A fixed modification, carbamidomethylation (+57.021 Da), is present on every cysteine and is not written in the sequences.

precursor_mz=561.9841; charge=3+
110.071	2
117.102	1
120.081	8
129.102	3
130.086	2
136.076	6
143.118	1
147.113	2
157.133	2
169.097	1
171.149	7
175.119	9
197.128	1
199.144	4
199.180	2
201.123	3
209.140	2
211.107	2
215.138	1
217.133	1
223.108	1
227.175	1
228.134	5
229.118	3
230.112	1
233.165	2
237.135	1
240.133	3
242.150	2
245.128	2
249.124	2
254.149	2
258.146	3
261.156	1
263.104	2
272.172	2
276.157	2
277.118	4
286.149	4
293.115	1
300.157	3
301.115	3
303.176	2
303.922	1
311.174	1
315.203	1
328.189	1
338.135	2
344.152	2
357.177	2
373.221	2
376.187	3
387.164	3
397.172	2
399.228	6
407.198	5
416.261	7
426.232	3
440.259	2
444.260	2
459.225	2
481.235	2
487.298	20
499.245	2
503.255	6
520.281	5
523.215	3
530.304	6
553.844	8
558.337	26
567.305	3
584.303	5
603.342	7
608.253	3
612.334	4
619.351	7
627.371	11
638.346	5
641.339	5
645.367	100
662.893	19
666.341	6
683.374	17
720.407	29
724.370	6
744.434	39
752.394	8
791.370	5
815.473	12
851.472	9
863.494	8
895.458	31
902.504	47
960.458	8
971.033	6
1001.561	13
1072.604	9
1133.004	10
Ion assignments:
175.119 y1+ +R
303.176 y2+ +Q
416.261 y3+ +I
487.298 y4+ +A
558.337 y5+ +A
645.367 y6+ +S
744.434 y7+ +V
815.473 y8+ +A
902.504 y9+ +S
1001.561 y10+ +V
1072.604 y11+ +A
199.144 b2+ +VV
499.245 b5+ +GQD
612.334 b6+ +L
683.374 b7+ +A
286.149 y2-NH3+
399.228 y3-NH3+
481.235 b5-H2O+
666.341 b7-NH3+
851.472 b9-H2O+
171.149 a2+
201.123 int DL-CO
229.118 int DL
230.112 int SAA
240.133 int AVS-H2O
242.150 int IQ
258.146 int AVS
300.157 int DLA
301.115 int GQD
357.177 int QDL
Likeliest peptide: VVGQDLAVSAVSAAIQR (confidence 99%)
Modified residues: none
Calculated mass: 1682.9315 Da
Bond coverage: 13 of 16
Source protein: Uncharacterized protein (PPAR00522_LOCUS10826, A0A7S0UX72)
Order taken from the database: G3-D5

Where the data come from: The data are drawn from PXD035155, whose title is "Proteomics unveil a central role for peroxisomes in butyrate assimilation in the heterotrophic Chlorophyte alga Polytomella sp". In terms of species, the sample is from Polytomella sp. SAG 198.80. Conditions of this sample: strain: SAG 198.80; material: cells; medium: HBP medium with butyrate (1 gC/L); time: exponential growth phase. The proteins were cleaved with trypsin. Source instrument: Q Exactive HF.